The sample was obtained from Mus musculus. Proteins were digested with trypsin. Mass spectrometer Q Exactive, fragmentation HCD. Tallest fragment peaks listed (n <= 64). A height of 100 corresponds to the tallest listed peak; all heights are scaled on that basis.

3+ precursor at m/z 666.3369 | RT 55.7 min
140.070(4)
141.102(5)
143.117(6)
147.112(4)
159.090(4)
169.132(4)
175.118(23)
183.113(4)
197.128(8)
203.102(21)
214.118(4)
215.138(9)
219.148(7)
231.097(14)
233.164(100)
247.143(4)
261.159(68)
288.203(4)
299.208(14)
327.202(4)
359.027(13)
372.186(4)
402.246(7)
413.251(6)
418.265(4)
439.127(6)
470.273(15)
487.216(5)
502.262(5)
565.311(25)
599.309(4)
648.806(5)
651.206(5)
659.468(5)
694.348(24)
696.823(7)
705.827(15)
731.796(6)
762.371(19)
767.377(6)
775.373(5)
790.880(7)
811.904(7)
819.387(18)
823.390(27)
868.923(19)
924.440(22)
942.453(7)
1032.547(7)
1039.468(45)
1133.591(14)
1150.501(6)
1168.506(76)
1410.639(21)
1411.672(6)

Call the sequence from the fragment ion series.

Precursor at m/z 666.3369 and 3+, hence neutral mass 1995.989 Da.

We read the y series from the C-terminus, starting from water plus a proton (19.018):
y1 175.118: +156.100 = R
y2 288.203: +113.085 = L/I
y3 402.246: +114.043 = N
y4 565.311: +163.065 = Y
y5 694.348: +129.037 = E
y6 823.390: +129.042 = E
y7 924.440: +101.050 = T
y8 1039.468: +115.028 = D
y9 1168.506: +129.038 = E
y? 1410.639: +242.133 = a mass that would fit E + L/I, or K + N
Going from the last y ion to the whole peptide (MH+): 586.36 = an open gap

That gives (586.36 Da)(242.133 Da)EDTEEYNLR; these steps do not settle the rest. Read L as L or I.

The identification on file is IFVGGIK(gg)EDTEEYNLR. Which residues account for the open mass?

- IFVGGI: calculated 586.348, observed 586.36
- K(gg): calculated 242.138, observed 242.133
Total: 1995.990 Da calculated, 1995.989 Da from the precursor.

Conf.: high
Annotated peaks: 233.164 [a2], 1168.506 [y9], 261.159 [b2], 1039.468 [y8], 823.390 [y6], 565.311 [y4], 694.348 [y5], 175.118 [y1], 924.440 [y7], 203.102 [int TE-CO], 1410.639 [y10], 762.371 [y11²⁺], 868.923 [y14²⁺], 819.387 [y13²⁺], 705.827 [y10²⁺], 470.273 [int GGIK(gg)], 231.097 [int TE], 790.880 [y12²⁺], 219.148 [int FV-CO], 696.823 [y10-H2O²⁺], 402.246 [y3], 942.453 [y15²⁺], 413.251 [int GIK(gg)], 1150.501 [y9-H2O], 487.216 [int K(gg)ED], 288.203 [y2], 214.118 [int VGG], 327.202 [int VGGI], 372.186 [int K(gg)E], 247.143 [int FV]